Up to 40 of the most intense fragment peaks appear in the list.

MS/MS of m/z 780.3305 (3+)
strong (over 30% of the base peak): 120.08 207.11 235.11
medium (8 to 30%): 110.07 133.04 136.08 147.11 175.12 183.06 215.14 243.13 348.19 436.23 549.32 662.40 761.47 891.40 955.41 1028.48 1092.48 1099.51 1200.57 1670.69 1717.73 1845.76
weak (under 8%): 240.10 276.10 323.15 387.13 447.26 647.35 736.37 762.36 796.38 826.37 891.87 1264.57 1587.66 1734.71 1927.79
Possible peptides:
* SFLEQM[Oxidation]C[Carbamidomethyl]YTAHEDEM[Oxidation]IFR - 99%
Modifications: oxidation on M6, carbamidomethylation on C7 and oxidation on M15 | Elemental formula: C100H147N25O34S3 | Precursor mass error: -0.3 ppm | Intensity explained: 70% | Cleavages seen: 7 of 17 | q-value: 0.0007 | Observed mass: 2337.970 Da | Residues whose order the peaks leave open: S1-F2, E4-M6, C7-Y8, T9-A10, H11-E12, D13-F17
Peak annotations:
110.07,immonium H
120.08,immonium F
133.04,immonium C(cam)
136.08,immonium Y
175.12,y1
207.11,a2
215.14,internal LE-CO
235.11,b2
243.13,internal LE
276.10,internal QM[Oxidation]
348.19,b3
647.35,y5-CH4SO
826.37,y6
1028.48,y8-CH4SO
1092.48,y8
1099.51,y9-CH4SO
1200.57,y10-CH4SO
1264.57,y10
1587.66,y12
1670.69,y13-CH4SO
1927.79,y15-CH4SO

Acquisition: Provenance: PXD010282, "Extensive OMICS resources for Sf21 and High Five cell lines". Species in the dataset: Spodoptera frugiperda and Trichoplusia ni. Recorded for this sample: strain: Sf21; material: cells; extract: tryptic peptides, high pH reversed-phase prefractionated; method: MaxQuant Andromeda peak list, HCD FTMS. Digest: trypsin. Where isotope peaks gave a fragment's charge, it was converted to its singly charged m/z.